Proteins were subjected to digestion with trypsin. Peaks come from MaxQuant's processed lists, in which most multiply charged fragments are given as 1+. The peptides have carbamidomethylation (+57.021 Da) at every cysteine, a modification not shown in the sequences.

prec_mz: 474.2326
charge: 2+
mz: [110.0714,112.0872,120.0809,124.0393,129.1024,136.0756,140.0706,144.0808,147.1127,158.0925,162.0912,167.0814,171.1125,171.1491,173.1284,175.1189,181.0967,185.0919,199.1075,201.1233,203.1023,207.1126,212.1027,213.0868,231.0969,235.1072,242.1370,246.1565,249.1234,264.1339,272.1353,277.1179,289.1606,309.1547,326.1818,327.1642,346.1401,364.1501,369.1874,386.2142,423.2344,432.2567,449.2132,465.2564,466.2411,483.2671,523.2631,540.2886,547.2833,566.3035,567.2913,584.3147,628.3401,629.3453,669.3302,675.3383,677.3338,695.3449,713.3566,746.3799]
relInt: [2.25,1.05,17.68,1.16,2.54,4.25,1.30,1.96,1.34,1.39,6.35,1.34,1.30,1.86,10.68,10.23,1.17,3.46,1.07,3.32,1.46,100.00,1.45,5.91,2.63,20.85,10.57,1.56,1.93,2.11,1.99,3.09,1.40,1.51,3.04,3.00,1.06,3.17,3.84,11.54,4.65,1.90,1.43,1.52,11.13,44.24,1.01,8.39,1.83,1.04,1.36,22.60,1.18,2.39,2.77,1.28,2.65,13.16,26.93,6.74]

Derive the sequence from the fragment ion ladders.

The 2+ precursor at m/z 474.2326 corresponds to a neutral mass of 946.451 Da.

From a start of water plus a proton (19.018), the y ions read from the C-terminal end:
y1 175.1189: +156.1011 = R
y2 289.1606: +114.0417 = N
y3 386.2142: +97.0536 = P
y4 483.2671: +97.0529 = P
y5 584.3147: +101.0476 = T
y6 713.3566: +129.0419 = E
Gap between the last y ion and the whole peptide (MH+): 234.10 = possibly A + Y, or F + S, or H + P

b series (read from the N-terminus; start 1.007, a proton):
b2 235.1072: +234.0999 = possibly A + Y, or F + S, or H + P
b3 364.1501: +129.0429 = E

Sequence with mass gaps: [234.0999 Da]ETPPNR.

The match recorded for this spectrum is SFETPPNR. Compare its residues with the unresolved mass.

- SF: calculated 234.100, observed 234.0999
Peptide mass: 946.451 Da (calculated).

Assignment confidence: 0.99
Fragment assignments: [(112.0872, "imm. R-17"), (120.0809, "imm. F"), (158.0925, "y1-17"), (171.1125, "internal-TP-28"), (175.1189, "y1"), (181.0967, "internal-TP-18"), (199.1075, "internal-TP"), (203.1023, "internal-ET-28"), (207.1126, "a2"), (212.1027, "internal-PN"), (213.0868, "internal-ET-18"), (231.0969, "internal-ET"), (235.1072, "b2"), (242.1370, "y4^2"), (249.1234, "internal-FE-28"), (272.1353, "y2-17"), (277.1179, "internal-FE"), (289.1606, "y2"), (309.1547, "internal-PPN"), (346.1401, "b3-18"), (364.1501, "b3"), (369.1874, "y3-17"), (386.2142, "y3"), (465.2564, "y4-18"), (466.2411, "y4-17"), (483.2671, "y4"), (566.3035, "y5-18"), (567.2913, "y5-17"), (584.3147, "y5"), (695.3449, "y6-18"), (713.3566, "y6")]